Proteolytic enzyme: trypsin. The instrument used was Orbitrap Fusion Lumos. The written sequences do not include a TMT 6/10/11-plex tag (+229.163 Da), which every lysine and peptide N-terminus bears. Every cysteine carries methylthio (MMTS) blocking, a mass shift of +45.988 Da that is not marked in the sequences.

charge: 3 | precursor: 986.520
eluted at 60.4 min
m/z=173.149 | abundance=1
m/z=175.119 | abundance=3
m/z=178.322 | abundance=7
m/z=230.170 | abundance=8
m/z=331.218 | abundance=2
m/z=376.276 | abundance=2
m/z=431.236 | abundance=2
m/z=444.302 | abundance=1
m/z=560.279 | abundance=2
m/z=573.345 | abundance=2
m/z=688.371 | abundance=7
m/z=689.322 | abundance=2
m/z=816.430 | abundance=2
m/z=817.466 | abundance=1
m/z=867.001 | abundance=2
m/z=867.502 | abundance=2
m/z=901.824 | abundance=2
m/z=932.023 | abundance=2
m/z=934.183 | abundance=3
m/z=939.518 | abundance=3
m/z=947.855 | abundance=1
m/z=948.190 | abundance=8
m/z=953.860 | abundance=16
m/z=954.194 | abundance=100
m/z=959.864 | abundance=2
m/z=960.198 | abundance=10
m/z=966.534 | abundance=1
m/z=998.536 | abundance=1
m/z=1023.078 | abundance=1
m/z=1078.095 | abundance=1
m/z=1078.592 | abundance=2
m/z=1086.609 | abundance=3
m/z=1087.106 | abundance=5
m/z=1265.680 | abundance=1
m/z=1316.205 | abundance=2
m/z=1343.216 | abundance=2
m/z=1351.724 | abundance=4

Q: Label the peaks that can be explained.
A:
175.119  y1 +R
431.236  y3 +QQ
560.279  y4 +E
689.322  y5 +E
817.466  y9²⁺
867.001  y10²⁺ +V
331.218  b1 +T
444.302  b2 +L
573.345  b3 +E
688.371  b4 +D
816.430  b5 +Q
1086.609  y14-H3PO4²⁺
998.536  b7-H3PO4
953.860  parent-H3PO4³⁺
230.170  tag ion
867.502  y10²⁺ iso1
1087.106  y14-H3PO4²⁺ iso1

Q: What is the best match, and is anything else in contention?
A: TLEDQLS[+79.9663]EVKTKEEEQQR
P(correct): 98%

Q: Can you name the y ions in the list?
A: y1, y3, y4, y5, y9 and y10.

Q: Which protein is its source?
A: Myosin-4 (Myh4, Q5SX39), residues 1255 to 1272.

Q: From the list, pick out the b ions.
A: b1, b2, b3, b4 and b5.